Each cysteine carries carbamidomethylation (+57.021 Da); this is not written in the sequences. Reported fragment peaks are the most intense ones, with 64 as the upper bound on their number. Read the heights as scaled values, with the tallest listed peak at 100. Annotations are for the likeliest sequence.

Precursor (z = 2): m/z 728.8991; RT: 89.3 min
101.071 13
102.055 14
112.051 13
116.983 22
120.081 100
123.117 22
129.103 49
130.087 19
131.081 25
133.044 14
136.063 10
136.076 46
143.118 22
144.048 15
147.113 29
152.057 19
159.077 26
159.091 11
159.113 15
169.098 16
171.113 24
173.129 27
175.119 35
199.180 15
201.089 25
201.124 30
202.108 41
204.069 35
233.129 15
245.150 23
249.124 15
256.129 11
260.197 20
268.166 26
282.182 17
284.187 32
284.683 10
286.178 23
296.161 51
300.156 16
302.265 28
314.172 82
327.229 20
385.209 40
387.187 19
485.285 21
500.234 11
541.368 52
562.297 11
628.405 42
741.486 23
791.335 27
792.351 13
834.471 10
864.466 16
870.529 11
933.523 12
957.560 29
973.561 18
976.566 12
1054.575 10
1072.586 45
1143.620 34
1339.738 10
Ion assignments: 147.113: y1, 260.197: y2, 541.368: y5, 628.405: y6, 741.486: y7, 870.529: y8, 957.560: y9, 1072.586: y10, 1143.620: y11, 201.089: b2, 314.172: b3, 385.209: b4, 500.234: b5, 129.103: y1-H2O, 130.087: y1-NH3, 1054.575: y10-H2O, 296.161: b3-H2O, 286.178: a3, 256.129: internal SPA, 282.182: internal PAL, 300.156: internal LAD, 387.187: internal SLAD, 102.055: Imm-E
Candidate peptides:
* [Acetyl]-ASLADSELSPALLK, secure
Mods: acetylation on the N-terminus
Formula: C64H109N15O23
Share of listed intensity explained: 42%
Source protein: BRO1 domain-containing protein (Esi_0262_0036, D7FU11)
Protein's organism: Ectocarpus siliculosus

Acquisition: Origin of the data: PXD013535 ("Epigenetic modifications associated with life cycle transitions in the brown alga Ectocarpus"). organism=Ectocarpus siliculosus. Protein digestion was performed with trypsin. Instrument: Q Exactive HF-X (fragmentation by HCD).